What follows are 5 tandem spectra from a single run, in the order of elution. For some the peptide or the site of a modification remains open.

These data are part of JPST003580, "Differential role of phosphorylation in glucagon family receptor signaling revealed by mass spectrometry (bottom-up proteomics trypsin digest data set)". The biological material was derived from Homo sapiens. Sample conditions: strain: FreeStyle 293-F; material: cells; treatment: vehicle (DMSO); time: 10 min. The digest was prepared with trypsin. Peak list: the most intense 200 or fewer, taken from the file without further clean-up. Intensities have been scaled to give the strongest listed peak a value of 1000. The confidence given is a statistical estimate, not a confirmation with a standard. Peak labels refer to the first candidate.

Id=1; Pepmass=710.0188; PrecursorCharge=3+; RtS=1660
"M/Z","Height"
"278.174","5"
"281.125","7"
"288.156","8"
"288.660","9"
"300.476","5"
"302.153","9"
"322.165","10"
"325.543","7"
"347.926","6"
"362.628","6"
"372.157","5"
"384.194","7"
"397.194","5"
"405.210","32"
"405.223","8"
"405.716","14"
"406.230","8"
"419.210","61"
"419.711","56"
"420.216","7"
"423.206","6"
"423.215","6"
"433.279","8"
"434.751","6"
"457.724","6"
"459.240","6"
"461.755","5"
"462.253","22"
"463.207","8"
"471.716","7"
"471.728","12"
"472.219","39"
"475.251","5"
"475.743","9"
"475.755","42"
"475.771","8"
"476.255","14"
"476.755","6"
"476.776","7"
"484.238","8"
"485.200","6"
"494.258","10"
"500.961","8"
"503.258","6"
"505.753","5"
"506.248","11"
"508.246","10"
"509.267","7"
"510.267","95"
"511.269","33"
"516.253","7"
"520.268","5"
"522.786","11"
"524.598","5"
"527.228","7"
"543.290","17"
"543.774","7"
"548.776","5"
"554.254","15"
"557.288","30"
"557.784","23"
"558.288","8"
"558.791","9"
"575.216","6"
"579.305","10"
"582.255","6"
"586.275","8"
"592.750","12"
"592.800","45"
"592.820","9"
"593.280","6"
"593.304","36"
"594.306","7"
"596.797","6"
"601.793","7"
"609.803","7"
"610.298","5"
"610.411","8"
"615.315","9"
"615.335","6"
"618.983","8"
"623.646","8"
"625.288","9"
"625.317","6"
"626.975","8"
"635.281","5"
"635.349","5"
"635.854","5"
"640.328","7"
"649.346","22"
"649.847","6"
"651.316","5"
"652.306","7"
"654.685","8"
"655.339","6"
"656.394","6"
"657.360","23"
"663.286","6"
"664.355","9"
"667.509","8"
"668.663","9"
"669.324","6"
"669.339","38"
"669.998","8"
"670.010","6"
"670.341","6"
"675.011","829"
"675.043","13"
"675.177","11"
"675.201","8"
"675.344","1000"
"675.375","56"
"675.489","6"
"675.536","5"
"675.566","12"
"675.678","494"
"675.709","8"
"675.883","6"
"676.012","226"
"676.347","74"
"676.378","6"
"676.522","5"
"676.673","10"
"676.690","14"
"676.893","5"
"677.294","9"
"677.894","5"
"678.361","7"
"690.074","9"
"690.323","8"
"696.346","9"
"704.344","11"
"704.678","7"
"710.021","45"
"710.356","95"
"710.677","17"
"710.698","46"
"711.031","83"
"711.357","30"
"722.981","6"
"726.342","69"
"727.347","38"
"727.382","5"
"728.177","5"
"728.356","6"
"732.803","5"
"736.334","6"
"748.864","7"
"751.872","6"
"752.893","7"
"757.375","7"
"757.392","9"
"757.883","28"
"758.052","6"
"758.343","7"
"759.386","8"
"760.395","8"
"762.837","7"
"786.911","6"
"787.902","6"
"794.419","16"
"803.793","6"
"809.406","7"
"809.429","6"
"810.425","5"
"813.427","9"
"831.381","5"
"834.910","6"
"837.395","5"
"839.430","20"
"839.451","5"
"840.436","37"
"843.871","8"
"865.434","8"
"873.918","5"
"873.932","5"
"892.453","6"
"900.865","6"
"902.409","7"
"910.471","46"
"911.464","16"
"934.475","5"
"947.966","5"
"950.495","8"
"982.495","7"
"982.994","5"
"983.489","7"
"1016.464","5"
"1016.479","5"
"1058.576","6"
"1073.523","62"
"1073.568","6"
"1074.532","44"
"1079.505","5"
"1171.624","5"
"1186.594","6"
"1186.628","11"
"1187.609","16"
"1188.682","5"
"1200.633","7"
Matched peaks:
| m/z | ion |
|---|---|
| 510.267 | y4+ |
| 625.288 | y5+ +D |
| 726.342 | y6+ +T |
| 839.430 | y7+ +I |
| 910.471 | y8+ +A |
| 1073.523 | y9+ +Y |
| 1186.628 | y10+ +I |
| 787.902 | y13++ +PPH[+57.0215] |
| 423.215 | b3+ +RHE |
| 554.254 | b4+ +M |
| 651.316 | b5+ +P |
| 471.728 | b7++ +PH[+57.0215] |
| 609.803 | b9++ +IY |
| 892.453 | y8-H2O+ |
| 463.207 | b7-NH3++ |
| 704.344 | parent-NH3+++ |
| 710.021 | parent+++ |
| 511.269 | y4+ 13C |
| 704.678 | parent-NH3+++ 13C |
| 710.356 | parent+++ 13C |
| 727.347 | y6+ 13C |
| 728.356 | y6+ 13C2 |
| 1074.532 | y9+ 13C |
Candidates, best first:
* RHEMPPH[+57.0215]IYAITDTAYR (0.60)
* [+57.0215]-RHEMPPHIYAITDTAYR (0.05)
Measured neutral mass: 2127.035 Da

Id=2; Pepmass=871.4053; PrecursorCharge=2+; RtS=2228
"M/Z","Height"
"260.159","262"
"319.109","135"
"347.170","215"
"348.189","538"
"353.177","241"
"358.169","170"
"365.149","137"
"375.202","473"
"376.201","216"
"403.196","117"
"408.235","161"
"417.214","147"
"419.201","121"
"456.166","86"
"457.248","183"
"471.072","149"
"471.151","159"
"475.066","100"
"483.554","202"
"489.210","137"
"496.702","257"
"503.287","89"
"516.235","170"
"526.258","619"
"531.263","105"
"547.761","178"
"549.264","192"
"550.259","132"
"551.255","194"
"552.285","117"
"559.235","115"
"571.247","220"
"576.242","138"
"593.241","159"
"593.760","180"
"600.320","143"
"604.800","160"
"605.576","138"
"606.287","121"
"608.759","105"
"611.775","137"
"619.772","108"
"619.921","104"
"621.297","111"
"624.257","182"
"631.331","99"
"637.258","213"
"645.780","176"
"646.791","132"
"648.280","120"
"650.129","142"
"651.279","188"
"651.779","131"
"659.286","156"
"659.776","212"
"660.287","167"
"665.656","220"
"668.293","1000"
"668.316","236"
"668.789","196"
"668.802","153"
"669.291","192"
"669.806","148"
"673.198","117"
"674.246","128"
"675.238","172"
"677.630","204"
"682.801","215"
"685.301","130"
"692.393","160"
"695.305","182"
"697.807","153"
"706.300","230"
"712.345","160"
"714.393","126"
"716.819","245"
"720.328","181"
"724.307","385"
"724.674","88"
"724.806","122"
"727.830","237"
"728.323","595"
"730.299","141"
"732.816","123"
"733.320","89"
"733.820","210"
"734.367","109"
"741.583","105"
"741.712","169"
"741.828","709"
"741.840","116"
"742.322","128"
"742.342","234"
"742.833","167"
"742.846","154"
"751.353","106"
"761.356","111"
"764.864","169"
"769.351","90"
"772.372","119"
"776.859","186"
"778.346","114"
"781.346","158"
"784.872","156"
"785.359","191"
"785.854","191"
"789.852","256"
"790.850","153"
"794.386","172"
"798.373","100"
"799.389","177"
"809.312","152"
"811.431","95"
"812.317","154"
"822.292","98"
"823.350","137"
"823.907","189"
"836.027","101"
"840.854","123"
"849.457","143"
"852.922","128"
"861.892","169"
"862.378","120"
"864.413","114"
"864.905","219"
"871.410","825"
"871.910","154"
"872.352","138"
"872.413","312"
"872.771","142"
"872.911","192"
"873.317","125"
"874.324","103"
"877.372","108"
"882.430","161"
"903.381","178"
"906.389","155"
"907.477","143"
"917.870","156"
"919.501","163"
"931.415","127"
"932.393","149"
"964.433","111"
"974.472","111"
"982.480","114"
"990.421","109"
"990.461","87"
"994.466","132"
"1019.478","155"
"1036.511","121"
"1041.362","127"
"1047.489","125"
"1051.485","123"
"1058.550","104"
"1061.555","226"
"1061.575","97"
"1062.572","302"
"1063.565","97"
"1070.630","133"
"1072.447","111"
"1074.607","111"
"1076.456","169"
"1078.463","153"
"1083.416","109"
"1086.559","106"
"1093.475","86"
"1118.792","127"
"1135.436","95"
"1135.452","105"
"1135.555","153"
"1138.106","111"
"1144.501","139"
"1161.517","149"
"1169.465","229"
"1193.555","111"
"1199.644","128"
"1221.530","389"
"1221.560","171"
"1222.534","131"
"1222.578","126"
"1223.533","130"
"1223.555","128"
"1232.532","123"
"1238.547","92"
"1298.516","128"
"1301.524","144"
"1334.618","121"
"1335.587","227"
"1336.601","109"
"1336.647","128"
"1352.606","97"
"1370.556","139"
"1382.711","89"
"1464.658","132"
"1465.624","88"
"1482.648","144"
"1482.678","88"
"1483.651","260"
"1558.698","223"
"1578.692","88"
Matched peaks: nothing assigned
Candidates, best first: not identified
Measured neutral mass: 1740.796 Da

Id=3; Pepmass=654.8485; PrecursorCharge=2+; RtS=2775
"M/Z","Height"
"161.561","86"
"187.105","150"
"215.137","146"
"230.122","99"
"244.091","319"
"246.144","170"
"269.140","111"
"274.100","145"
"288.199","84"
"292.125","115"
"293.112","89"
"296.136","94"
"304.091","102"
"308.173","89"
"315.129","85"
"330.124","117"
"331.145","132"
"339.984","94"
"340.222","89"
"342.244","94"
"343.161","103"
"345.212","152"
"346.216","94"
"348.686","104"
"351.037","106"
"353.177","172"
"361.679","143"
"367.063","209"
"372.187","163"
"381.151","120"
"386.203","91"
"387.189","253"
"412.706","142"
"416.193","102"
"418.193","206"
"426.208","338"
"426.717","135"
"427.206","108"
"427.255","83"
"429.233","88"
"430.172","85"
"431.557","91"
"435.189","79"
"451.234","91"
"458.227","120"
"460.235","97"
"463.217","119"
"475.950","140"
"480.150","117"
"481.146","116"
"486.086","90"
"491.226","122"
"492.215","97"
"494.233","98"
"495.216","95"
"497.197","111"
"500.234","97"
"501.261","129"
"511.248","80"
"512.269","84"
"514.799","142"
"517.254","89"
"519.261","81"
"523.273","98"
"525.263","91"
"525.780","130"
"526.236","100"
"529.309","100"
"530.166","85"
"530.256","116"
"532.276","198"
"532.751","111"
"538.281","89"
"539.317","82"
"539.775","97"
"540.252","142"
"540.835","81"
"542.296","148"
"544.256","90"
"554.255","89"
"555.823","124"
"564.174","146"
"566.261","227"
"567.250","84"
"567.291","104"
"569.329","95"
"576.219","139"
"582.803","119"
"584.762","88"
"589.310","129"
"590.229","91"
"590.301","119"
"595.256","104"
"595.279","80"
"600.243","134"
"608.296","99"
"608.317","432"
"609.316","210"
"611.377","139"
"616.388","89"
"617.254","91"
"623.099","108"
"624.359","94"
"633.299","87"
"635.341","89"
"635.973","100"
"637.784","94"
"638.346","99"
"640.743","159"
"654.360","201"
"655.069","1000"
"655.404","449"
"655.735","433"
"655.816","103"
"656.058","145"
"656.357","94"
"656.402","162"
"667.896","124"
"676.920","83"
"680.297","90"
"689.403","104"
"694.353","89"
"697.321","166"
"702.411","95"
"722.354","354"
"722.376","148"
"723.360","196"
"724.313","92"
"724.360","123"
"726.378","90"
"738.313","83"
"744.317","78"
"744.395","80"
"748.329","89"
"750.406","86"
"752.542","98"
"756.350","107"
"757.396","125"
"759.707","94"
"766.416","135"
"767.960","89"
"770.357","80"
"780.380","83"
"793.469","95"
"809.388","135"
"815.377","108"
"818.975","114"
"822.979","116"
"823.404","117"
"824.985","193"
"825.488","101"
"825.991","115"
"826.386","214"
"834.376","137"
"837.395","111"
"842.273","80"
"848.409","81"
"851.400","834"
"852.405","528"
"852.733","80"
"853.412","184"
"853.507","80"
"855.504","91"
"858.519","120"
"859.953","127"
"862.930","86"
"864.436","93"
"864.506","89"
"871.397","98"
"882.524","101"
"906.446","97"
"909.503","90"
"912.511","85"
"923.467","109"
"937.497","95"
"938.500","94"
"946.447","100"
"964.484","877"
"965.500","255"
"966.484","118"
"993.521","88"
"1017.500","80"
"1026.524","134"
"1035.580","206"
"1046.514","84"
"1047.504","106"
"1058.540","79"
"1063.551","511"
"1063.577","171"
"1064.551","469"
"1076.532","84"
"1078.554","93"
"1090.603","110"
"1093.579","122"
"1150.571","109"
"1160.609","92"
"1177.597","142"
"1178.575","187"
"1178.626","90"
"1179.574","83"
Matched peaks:
| m/z | ion |
|---|---|
| 246.144 | y2+ +NL |
| 345.212 | y3+ +V |
| 308.173 | b3+ +HGI |
| 608.317 | b6+ +TQA |
| 722.354 | b7+ +N |
| 361.679 | b7++ |
| 851.400 | b8+ +E |
| 426.208 | b8++ |
| 964.484 | b9+ +L |
| 1063.551 | b10+ +V |
| 532.276 | b10++ |
| 1177.597 | b11+ +N |
| 589.310 | b11++ |
| 569.329 | y5-H2O+ |
| 519.261 | b5-H2O+ |
| 590.301 | b6-H2O+ |
| 834.376 | b8-NH3+ |
| 1046.514 | b10-NH3+ |
| 523.273 | b10-H2O++ |
| 823.404 | a8+ |
| 315.129 | ANE internal |
| 609.316 | b6+ 13C |
| 723.360 | b7+ 13C |
| 724.360 | b7+ 13C2 |
| 852.405 | b8+ 13C |
| 853.412 | b8+ 13C2 |
| 1064.551 | b10+ 13C |
Candidates, best first:
* HGITQANELVNL (0.98)
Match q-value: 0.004; Protein match: Exportin-2 (CSE1L, P55060); Species: Homo sapiens; Measured neutral mass: 1307.682 Da

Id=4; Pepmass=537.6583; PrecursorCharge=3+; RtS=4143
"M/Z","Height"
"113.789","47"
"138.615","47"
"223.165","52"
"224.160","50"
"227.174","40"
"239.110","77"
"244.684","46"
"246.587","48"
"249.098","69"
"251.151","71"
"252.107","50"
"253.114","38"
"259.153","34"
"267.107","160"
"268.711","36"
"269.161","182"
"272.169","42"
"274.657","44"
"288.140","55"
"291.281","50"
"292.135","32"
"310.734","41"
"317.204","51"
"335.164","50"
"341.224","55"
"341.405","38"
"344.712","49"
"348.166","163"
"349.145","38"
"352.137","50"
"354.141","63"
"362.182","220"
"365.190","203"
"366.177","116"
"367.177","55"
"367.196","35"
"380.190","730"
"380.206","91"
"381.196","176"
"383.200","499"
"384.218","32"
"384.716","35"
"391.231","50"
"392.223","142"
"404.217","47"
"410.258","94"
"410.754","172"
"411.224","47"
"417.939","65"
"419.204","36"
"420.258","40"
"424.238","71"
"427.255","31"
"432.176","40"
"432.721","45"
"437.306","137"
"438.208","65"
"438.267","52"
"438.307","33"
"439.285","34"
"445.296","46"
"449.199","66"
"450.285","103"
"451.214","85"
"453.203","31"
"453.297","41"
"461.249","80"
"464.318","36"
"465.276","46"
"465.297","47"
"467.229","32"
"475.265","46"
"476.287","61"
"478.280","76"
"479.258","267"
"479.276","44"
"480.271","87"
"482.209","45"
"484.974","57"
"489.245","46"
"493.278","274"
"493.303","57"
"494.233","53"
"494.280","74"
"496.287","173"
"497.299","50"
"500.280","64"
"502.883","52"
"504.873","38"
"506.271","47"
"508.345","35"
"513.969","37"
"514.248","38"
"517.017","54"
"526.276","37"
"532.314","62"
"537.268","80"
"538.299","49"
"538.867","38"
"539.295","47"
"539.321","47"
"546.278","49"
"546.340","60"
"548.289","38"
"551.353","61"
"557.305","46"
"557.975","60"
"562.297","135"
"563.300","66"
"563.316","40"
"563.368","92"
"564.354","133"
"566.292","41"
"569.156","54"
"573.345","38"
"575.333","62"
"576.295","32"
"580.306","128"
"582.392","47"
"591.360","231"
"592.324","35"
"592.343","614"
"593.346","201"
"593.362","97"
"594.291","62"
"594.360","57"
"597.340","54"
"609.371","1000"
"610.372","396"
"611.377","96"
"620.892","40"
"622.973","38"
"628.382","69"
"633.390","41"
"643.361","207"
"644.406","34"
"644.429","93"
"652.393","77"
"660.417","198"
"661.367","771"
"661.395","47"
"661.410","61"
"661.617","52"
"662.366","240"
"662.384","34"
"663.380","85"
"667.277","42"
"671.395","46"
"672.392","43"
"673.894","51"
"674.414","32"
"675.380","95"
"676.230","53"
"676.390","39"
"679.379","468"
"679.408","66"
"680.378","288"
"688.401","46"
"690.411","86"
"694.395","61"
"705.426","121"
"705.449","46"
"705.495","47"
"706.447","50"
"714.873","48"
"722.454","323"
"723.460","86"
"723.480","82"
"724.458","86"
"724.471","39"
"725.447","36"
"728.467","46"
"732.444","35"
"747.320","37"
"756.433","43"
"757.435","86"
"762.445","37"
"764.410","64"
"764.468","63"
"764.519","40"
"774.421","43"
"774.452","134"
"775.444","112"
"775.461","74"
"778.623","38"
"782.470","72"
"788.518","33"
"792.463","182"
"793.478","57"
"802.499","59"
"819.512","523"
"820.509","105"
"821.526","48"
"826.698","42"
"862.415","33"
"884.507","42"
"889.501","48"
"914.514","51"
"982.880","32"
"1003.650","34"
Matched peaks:
| m/z | ion |
|---|---|
| 269.161 | y2+ +HL |
| 383.200 | y3+ +N |
| 496.287 | y4+ +I |
| 609.371 | y5+ +L |
| 722.454 | y6+ +L |
| 819.512 | y7+ +P |
| 410.258 | y7++ |
| 267.107 | b2+ +EH |
| 380.190 | b3+ +L |
| 493.278 | b4+ +L |
| 592.343 | b5+ +V |
| 679.379 | b6+ +S |
| 792.463 | b7+ +I |
| 889.501 | b8+ +P |
| 251.151 | y2-H2O+ |
| 365.190 | y3-H2O+ |
| 366.177 | y3-NH3+ |
| 478.280 | y4-H2O+ |
| 479.258 | y4-NH3+ |
| 705.426 | y6-NH3+ |
| 732.444 | y13-H2O++ |
| 249.098 | b2-H2O+ |
| 362.182 | b3-H2O+ |
| 475.265 | b4-H2O+ |
| 661.367 | b6-H2O+ |
| 774.452 | b7-H2O+ |
| 239.110 | a2+ |
| 764.468 | a7+ |
| 227.174 | LL internal |
| 252.107 | NH internal |
| 551.353 | PLLIN internal |
| 367.177 | y3-NH3+ 13C |
| 381.196 | b3+ 13C |
| 494.280 | b4+ 13C |
| 593.346 | b5+ 13C |
| 610.372 | y5+ 13C |
| 611.377 | y5+ 13C2 |
| 680.378 | b6+ 13C |
| 723.460 | y6+ 13C |
| 775.461 | b7-H2O+ 13C |
| 820.509 | y7+ 13C |
Candidates, best first:
* EHLLVSIPLLINHL (0.99)
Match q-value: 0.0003; Protein match: Exportin-2 (CSE1L, P55060); Species: Homo sapiens; Measured neutral mass: 1609.953 Da

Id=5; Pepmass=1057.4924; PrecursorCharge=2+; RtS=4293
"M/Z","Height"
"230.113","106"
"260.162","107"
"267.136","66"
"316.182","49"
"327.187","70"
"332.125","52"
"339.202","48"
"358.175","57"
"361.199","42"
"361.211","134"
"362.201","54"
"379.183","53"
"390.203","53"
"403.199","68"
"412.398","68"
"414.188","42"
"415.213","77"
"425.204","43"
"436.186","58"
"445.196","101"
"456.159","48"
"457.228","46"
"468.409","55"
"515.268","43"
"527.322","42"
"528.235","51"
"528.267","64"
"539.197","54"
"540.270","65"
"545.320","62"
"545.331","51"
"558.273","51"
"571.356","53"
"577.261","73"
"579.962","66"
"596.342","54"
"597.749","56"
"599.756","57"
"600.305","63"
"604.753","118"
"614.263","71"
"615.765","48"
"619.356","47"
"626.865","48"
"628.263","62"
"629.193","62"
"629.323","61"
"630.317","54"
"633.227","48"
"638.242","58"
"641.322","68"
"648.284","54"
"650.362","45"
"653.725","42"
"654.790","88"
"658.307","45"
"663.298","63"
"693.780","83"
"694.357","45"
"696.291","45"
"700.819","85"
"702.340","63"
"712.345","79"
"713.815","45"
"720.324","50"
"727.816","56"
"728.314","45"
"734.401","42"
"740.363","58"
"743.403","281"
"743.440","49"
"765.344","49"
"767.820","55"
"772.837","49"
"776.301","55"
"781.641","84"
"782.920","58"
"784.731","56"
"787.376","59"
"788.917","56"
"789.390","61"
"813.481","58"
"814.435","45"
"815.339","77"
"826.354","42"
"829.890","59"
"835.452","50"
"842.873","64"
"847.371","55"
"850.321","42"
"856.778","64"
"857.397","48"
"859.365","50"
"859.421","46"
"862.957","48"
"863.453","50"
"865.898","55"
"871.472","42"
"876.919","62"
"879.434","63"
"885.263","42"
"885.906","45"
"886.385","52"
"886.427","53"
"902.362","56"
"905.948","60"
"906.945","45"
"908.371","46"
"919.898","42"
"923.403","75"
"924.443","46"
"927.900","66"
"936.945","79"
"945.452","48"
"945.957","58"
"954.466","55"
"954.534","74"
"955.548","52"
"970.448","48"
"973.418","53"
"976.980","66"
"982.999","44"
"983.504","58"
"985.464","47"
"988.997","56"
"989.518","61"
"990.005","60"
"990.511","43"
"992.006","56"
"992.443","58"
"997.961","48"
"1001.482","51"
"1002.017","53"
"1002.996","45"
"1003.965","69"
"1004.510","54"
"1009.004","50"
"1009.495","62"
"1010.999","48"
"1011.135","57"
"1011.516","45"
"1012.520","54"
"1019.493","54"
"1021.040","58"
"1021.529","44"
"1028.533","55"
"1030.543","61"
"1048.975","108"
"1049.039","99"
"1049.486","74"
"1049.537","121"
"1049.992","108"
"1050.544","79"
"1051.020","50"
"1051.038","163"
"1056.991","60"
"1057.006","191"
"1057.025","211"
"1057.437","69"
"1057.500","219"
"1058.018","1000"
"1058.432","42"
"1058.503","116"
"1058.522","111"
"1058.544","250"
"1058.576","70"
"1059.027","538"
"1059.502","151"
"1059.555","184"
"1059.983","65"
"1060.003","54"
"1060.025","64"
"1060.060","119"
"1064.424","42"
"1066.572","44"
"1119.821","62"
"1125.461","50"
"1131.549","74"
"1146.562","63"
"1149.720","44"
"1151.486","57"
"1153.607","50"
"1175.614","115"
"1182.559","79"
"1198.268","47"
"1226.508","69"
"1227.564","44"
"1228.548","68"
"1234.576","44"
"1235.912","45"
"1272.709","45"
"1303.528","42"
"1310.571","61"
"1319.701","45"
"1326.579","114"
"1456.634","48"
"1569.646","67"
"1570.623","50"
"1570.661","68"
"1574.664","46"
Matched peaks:
| m/z | ion |
|---|---|
| 260.162 | y2+ +QL |
| 361.211 | y3+ +T |
| 545.320 | y5+ +LA |
| 789.390 | y7+ +ED |
| 989.518 | y9+ +TV |
| 815.339 | b8+ |
| 1125.461 | b10+ +FY |
| 1226.508 | b11+ +T |
| 1569.646 | b14+ +VED |
| 415.213 | y4-NH3+ |
| 527.322 | y5-H2O+ |
| 1048.975 | parent-NH3++ |
| 1570.661 | b14+ 13C |
Candidates, best first:
* AGPSMQQDFYTVEDLATQL (0.65)
Measured neutral mass: 2112.970 Da